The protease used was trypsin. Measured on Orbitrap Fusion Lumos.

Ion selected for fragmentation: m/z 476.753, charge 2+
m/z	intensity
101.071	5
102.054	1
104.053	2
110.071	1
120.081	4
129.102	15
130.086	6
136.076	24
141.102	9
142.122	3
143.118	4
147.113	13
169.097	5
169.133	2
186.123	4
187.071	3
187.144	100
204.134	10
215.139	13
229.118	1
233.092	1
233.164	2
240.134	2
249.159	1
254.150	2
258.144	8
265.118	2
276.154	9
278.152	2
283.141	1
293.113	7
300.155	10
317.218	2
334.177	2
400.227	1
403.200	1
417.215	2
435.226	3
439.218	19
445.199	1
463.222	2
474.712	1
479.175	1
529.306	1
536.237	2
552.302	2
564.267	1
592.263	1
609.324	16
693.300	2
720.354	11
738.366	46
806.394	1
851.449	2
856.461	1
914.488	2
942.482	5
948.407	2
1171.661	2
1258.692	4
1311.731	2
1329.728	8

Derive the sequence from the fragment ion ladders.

With a charge of 2+, the precursor at m/z 476.753 amounts to 951.491 Da as a neutral molecule.

Here is the y series, read from the C-terminus and starting from water plus a proton (19.018):
y1 147.113: +128.095 = K
y2 276.154: +129.041 = E
y3 439.218: +163.064 = Y
y4 552.302: +113.084 = L/I
y5 609.324: +57.022 = G
y6 738.366: +129.042 = E
y7 851.449: +113.083 = L/I
The whole peptide (MH+) lies 101.05 above the last y ion, matching T

b series from the N-terminal end, starting value H+ (1.007):
b2 215.139: +214.132 = tentatively L/I + T, order unknown
b? 806.394: +591.255 = an unassigned stretch
Interval from the last b ion to the full peptide (MH+ less H2O): 128.09 = K

The spectrum is assigned to TIEGIYEK, calculated mass 951.491 Da. These steps cannot tell L from I.

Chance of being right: 0.99
Fragment matches: 102.05 [imm E], 129.10 [y(1)-H2O], 130.09 [y(1)-NH3], 136.08 [imm Y], 147.11 [y(1)], 187.07 [internal-EG], 187.14 [a(2)], 215.14 [b(2)], 258.14 [y(2)-H2O], 265.12 [internal-YE-CO], 276.15 [y(2)], 293.11 [internal-YE], 300.16 [internal-IEG], 334.18 [internal-GIY], 439.22 [y(3)], 463.22 [internal-EGIY], 552.30 [y(4)], 609.32 [y(5)], 720.35 [y(6)-H2O], 738.37 [y(6)], 806.39 [b(7)], 851.45 [y(7)]